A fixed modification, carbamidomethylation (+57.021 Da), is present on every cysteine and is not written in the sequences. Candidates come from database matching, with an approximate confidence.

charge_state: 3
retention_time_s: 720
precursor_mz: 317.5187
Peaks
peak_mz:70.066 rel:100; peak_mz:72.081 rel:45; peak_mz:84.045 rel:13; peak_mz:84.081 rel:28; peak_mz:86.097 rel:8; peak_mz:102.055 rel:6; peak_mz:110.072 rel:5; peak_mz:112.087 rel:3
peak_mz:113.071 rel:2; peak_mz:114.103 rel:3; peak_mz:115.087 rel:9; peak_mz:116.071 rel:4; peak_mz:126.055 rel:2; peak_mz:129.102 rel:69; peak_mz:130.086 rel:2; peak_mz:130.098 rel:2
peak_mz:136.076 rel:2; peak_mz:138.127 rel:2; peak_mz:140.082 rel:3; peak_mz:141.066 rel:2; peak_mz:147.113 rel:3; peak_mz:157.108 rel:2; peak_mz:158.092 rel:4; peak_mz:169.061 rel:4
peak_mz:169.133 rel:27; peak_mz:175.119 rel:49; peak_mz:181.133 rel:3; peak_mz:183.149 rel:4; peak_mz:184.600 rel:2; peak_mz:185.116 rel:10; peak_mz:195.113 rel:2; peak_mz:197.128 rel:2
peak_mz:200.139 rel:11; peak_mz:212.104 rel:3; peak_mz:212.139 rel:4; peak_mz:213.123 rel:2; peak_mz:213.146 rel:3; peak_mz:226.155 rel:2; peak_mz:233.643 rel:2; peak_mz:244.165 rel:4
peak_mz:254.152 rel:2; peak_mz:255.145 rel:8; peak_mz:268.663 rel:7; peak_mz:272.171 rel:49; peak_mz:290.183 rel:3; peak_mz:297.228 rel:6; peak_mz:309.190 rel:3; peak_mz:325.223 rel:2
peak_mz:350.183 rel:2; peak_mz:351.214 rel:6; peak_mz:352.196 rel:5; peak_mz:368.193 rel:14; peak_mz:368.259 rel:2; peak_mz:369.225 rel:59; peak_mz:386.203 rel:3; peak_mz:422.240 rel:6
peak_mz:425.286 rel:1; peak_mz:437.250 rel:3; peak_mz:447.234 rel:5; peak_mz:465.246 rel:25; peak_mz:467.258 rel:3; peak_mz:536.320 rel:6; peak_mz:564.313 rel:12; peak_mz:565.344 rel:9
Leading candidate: EGAKPVPPR
Probability: 0.98
Calculated mass: 949.5345 Da; Share of listed intensity explained: 73%; Protein: Uncharacterized protein (MEDL_54543, A0A8S3U979); Species: Mytilus edulis; Neutral mass: 949.534 Da; Stretches of unproven order: E1-K4, P5-V6
Peaks accounted for:
imm P	70.066
y3	369.225
y1	175.119
y2	272.171
imm V	72.081
imm K-17	84.081
internal PV-28	169.133
b5-18	465.246
b4-18	368.193
imm E-18	84.045
b6-18	564.313
internal AK	200.139
y3^2+	185.116
y5	565.344
y2-17	255.145
y3-18	351.214
a1	102.055
y3-17	352.196
y1-17	158.092
b2-18	169.061
imm R-17	112.087
b4	386.203
internal PV	197.128
internal PP	195.113
internal KP	226.155
internal KPV	325.223
y1-18	157.108
b4-18^2+	184.600

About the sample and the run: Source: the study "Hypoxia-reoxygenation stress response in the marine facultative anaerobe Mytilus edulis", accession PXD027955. Taxon: Mytilus edulis. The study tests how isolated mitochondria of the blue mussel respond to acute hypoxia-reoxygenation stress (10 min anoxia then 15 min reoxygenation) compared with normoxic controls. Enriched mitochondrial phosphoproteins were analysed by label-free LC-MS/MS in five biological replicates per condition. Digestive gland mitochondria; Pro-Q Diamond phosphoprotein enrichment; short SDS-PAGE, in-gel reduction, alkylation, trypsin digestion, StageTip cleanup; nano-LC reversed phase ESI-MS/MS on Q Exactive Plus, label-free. Sample details: material: digestive gland mitochondria; extract: phosphoprotein enrichment; treatment: normoxic control. Enzyme: trypsin.